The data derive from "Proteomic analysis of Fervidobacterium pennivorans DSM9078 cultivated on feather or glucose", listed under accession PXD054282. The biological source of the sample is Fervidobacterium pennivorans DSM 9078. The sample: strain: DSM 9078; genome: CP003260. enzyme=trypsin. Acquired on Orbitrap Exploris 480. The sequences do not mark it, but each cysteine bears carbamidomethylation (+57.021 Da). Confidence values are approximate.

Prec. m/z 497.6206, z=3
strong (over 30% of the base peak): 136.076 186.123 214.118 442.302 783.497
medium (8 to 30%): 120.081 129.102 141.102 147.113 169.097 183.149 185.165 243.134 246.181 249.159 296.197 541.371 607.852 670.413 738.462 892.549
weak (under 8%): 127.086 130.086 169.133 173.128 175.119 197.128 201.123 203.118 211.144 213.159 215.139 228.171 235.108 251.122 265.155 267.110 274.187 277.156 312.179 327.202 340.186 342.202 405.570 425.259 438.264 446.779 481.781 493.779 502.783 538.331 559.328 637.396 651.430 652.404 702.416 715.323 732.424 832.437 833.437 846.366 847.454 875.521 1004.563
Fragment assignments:
y1 175.12
y2 312.18
y3 425.26
y5 651.43
y6 738.46
y7 875.52
y7++ 438.26
y8 1004.56
y8++ 502.78
y9++ 559.33
y10++ 607.85
y10+++ 405.57
b2 277.16
y8-H2O++ 493.78
a2 249.16
imm(Y) 136.08
Match: YLPLEHSLILHR, probability 99%
Elemental formula: C70H111N19O17
Monoisotopic mass: 1489.8405 Da
Precursor mass error: -0.4 ppm
Matched intensity: 18%
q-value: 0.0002
Protein: SagB-type dehydrogenase domain protein (Ferpe_1310, H9UCZ4)
Position in protein: 144-155
Taxon: Fervidobacterium pennivorans